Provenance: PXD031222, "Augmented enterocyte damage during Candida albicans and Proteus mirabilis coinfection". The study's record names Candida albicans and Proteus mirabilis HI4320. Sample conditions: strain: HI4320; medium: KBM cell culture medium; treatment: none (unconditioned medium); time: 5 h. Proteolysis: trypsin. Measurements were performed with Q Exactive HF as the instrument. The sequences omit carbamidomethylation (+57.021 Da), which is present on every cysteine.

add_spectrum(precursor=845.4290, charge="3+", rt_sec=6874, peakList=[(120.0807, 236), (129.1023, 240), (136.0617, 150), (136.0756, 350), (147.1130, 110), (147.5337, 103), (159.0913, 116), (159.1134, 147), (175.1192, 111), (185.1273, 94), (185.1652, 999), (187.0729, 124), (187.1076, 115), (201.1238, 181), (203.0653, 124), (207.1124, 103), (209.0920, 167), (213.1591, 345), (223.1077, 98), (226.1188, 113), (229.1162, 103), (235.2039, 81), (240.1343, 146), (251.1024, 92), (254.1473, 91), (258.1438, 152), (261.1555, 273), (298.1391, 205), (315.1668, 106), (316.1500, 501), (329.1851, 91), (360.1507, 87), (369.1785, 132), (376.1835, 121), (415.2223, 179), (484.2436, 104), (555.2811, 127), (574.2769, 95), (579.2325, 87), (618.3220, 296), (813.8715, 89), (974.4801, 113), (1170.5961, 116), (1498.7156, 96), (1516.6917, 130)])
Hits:
  VLSDLASVAYGENLQENINKDNK (0.90)
Precursor error: -0.3 ppm
Intensity explained: 55%
Backbone bonds with an ion: 7 of 22
Protein match: Conjugal transfer protein (pilX5, B1VJ48)
Protein positions: 145-167
Residues whose order the peaks leave open: V1-L2, S3-D4, L5-Q15, E16-I18, N19-K20
Fragment matches:
y1-H2O	129.1023
imm Y	136.0756
y1	147.1130
a2	185.1652
b2	213.1591
ASV-H2O internal	240.1343
ASV internal	258.1438
y2	261.1555
LSD-H2O internal	298.1391
LSD internal	316.1500
ASVA internal	329.1851
y3	376.1835
b4	415.2223
y5	618.3220
y8	974.4801
y13-NH3	1498.7156